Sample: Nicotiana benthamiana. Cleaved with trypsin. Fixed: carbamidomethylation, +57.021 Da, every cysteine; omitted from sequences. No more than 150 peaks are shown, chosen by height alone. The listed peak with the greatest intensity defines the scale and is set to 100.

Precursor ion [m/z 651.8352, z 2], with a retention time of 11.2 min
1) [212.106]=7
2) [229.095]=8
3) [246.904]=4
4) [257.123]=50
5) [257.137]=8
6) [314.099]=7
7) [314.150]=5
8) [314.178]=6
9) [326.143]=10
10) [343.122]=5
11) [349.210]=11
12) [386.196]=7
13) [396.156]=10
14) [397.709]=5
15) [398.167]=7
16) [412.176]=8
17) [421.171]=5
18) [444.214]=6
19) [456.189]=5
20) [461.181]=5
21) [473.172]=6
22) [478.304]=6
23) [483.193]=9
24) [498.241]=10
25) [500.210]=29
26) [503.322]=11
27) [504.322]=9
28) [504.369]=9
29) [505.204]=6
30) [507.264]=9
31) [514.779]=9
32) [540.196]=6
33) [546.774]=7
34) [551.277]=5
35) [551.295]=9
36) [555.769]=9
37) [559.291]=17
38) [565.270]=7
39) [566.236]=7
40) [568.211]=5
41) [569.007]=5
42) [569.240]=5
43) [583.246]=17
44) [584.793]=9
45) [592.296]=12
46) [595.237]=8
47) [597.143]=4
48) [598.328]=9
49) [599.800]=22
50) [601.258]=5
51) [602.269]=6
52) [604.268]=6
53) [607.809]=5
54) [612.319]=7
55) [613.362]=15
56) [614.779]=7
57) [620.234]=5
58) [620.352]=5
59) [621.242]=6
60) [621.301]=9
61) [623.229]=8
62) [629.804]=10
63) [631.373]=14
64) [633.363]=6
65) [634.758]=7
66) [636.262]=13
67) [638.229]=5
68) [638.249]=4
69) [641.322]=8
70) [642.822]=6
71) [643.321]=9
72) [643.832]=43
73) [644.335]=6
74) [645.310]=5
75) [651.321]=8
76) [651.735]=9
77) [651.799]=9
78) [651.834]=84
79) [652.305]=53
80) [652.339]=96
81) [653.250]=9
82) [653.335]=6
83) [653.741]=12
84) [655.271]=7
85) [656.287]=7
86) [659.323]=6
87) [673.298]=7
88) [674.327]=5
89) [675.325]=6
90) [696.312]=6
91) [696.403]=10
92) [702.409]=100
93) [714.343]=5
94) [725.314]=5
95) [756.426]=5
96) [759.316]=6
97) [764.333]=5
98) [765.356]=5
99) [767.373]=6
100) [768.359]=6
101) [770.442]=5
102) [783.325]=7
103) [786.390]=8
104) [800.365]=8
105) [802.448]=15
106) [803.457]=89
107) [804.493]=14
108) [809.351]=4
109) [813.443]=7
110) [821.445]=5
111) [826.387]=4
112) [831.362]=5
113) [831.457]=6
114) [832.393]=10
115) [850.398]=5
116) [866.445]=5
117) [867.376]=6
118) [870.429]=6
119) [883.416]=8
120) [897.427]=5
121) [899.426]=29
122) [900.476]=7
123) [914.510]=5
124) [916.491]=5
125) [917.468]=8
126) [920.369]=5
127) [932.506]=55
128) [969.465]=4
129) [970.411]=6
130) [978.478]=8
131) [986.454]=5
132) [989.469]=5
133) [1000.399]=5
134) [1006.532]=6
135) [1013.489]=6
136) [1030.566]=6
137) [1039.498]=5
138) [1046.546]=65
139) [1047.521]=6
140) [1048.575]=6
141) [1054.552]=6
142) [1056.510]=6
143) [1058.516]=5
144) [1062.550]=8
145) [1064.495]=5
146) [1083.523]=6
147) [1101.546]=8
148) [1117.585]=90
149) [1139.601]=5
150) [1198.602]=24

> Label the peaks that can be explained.
257.12: b3, 483.19: b5-NH3, 500.21: b5, 503.32: y5, 514.78: y10-H2O^2+, 559.29: y11^2+, 583.25: b6-H2O, 601.26: b6, 613.36: y6-H2O, 631.37: y6, 642.82: p-H2O^2+, 643.32: p-NH3^2+, 651.83: p^2+, 652.34: p^2+ iso1, 655.27: b7-NH3, 702.41: y7, 783.33: b8-NH3, 800.37: b8, 803.46: y8, 899.43: b9, 914.51: y9-H2O, 932.51: y9, 986.45: b10, 1046.55: y10, 1117.59: y11

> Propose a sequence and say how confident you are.
1. NAANETAQVSIGK [high]

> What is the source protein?
Eukaryotic translation initiation factor 4E-1 (eIF4E, A0A075QQ08, Nicotiana tabacum), residues 177 to 189 (shared; other genes: 5).

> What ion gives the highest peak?
That's y7 at m/z 702.409, in other words the last 7 residues (AQVSIGK), charge 1+.

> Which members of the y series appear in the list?
y5, y6, y7, y8, y9, y10 and y11.